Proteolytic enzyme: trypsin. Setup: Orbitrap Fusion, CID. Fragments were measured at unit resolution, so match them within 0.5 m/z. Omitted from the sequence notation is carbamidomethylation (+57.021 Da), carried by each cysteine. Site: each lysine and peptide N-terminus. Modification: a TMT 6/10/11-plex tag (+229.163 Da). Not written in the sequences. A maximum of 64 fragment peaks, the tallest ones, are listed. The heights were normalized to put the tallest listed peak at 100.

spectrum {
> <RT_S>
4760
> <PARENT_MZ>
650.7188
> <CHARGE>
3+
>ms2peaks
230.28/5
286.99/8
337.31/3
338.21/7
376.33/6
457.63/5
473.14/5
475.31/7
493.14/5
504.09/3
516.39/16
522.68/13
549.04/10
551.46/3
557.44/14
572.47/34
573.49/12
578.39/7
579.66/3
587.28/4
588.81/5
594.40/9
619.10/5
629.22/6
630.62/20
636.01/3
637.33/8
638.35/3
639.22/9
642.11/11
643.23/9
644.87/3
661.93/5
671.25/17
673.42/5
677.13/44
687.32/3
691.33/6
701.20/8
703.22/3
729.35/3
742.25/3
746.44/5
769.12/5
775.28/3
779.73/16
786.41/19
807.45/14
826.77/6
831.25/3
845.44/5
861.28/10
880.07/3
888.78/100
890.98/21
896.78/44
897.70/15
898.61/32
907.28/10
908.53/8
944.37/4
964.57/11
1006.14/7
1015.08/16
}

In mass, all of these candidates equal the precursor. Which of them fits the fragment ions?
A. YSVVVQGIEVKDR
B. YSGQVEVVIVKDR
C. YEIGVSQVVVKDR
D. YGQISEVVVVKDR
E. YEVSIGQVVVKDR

D: YGQISEVVVVKDR. Matched b and y ions by option: 7 for A, 5 for B, 9 for C, 15 for D and 9 for E.

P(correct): 99%
Ion assignments:
- b12++, 888.78
- y9++, 630.62
- y12++, 779.73
- y7++, 522.68
- b6, 907.28
- b3, 578.39
- b4, 691.33
- y5, 845.44
- b4-H2O, 673.42
- y4, 746.44
- b11++, 831.25